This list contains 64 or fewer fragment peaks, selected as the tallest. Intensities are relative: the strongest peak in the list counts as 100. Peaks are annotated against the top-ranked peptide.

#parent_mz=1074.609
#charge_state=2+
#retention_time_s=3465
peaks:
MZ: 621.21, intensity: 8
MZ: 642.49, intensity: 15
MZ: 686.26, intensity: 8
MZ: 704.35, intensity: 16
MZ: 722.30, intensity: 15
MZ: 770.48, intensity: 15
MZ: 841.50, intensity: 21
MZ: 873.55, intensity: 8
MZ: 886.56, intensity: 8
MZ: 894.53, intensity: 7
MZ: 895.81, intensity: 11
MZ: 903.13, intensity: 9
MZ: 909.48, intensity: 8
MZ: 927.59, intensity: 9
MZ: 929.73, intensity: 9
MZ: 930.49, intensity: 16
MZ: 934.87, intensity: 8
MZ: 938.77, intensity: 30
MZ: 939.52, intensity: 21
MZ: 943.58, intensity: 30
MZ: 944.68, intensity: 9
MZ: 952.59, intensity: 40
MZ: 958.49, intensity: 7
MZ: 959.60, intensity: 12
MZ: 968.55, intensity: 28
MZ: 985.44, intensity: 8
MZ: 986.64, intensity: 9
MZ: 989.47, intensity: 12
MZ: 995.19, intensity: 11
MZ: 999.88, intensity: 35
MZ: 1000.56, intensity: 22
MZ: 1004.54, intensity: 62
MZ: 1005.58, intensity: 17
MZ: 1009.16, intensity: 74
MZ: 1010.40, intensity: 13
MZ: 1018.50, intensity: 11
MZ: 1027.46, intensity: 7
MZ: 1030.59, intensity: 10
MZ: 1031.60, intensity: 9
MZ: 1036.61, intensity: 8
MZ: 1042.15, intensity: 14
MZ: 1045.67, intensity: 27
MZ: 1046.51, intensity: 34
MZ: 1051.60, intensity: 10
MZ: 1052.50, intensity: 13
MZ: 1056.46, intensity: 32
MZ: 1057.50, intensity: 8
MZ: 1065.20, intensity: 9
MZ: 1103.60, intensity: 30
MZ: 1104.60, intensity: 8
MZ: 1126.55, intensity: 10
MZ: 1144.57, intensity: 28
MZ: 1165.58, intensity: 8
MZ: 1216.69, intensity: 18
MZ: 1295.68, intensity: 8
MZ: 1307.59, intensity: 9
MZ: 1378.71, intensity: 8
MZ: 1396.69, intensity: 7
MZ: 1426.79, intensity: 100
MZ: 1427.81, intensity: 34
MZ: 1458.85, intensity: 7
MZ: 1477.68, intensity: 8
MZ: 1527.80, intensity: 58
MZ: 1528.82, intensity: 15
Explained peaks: {"642.49": "y5+", "770.48": "y6+", "841.50": "y7+", "1004.54": "y8+", "1103.60": "y9+", "1216.69": "y10+", "1426.79": "y12+", "1527.80": "y13+", "621.21": "b5+", "722.30": "b6+", "1144.57": "b10+", "1307.59": "b11+", "1378.71": "b12+", "952.59": "b16++", "1009.16": "b17++", "704.35": "b6-H2O+", "1027.46": "b9-H2O+", "1126.55": "b10-H2O+", "1005.58": "y8+ 13C", "1104.60": "y9+ 13C", "1427.81": "y12+ 13C", "1528.82": "y13+ 13C"}
Best hit: YTEQVTPLLVYAQRQLLL
Confidence: firm
Not ruled out: none in contention
Modifications: none; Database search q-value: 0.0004; Precursor neutral mass: 2147.203 Da; Specificity: one end was not made by the enzyme

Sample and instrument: Sample conditions: run type: standard; material: synthetic tryptic peptide pool. MS/MS on Orbitrap Fusion ETD, fragmentation by CID. Fragment m/z values are accurate only to about 0.5. Material: synthetic peptides.